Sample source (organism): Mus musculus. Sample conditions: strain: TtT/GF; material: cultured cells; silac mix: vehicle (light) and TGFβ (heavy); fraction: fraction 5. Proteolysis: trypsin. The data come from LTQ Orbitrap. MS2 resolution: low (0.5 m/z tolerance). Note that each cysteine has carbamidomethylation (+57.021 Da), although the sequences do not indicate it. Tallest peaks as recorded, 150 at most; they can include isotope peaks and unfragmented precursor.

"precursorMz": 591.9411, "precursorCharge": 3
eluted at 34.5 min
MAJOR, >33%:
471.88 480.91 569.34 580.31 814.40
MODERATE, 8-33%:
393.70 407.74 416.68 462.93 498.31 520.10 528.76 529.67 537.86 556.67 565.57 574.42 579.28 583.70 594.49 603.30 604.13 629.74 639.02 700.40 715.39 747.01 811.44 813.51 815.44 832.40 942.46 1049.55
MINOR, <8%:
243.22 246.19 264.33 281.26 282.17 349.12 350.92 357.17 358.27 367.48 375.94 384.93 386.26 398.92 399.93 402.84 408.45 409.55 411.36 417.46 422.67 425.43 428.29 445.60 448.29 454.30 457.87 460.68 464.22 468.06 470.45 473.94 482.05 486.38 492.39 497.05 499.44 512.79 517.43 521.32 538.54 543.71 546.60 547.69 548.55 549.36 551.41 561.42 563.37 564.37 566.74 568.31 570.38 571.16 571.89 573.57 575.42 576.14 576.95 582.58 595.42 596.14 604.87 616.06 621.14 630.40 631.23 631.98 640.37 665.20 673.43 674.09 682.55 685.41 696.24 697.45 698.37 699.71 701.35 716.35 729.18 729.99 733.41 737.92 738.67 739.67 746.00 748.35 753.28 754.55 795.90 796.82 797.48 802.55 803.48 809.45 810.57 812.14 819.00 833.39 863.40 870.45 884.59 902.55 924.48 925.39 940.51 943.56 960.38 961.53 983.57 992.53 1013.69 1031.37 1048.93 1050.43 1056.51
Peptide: EHHLSEVQNMASEEK(+6.02)
Confidence: 99%
Other contenders: none
PTMs: a heavy SILAC label on K15
Cleavages seen: 8 of 14
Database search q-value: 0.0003
Species: Mus musculus
Peaks accounted for:
569.34 → y5
814.40 → y7
471.88 → y8^2
480.91 → b8^2
528.76 → b9-H2O^2
416.68 → b7^2
498.31 → y4
603.30 → b10^2
639.02 → b11^2
537.86 → b9^2
942.46 → y8
407.74 → y7^2 or b7-H2O^2
700.40 → y6
747.01 → b13^2
629.74 → y11^2 or b11-H2O^2
811.44 → b14^2
462.93 → y8-H2O^2
832.40 → b7
715.39 → b6-H2O
594.49 → b10-H2O^2
815.44 → y7 iso1
733.41 → b6
570.38 → y5 iso1
716.35 → b6-H2O iso1
282.17 → y2
943.56 → y8 iso1
499.44 → y4 iso1
833.39 → b7 iso1
701.35 → y6 iso1